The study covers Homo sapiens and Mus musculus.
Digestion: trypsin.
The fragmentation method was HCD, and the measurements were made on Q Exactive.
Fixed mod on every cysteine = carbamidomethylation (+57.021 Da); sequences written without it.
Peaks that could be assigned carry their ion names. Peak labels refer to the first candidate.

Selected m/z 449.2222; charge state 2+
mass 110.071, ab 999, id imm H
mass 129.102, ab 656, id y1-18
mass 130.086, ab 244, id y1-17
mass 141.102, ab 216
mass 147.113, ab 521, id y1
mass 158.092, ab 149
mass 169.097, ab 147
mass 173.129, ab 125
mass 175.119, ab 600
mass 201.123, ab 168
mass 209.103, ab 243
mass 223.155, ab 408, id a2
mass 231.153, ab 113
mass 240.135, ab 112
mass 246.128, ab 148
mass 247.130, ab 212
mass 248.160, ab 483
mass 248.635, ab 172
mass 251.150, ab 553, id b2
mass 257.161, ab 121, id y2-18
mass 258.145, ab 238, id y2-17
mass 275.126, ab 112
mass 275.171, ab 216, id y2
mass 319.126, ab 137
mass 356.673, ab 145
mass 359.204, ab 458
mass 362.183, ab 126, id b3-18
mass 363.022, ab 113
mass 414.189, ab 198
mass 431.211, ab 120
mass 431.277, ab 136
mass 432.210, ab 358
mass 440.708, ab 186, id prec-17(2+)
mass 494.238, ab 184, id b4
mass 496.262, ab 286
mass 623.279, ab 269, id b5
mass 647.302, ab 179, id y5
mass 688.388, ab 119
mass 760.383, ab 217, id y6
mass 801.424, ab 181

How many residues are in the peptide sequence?
The peptide is 7 residues long.

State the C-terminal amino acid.
It is lysine (K).

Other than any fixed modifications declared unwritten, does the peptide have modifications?
No reportable modification.

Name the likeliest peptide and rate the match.
HLENEQK 0.90

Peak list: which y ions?
y1, y2, y5 and y6.

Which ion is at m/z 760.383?
The ion observed at m/z 760.383 is y6. It represents the last 6 residues (LENEQK), charge 1+.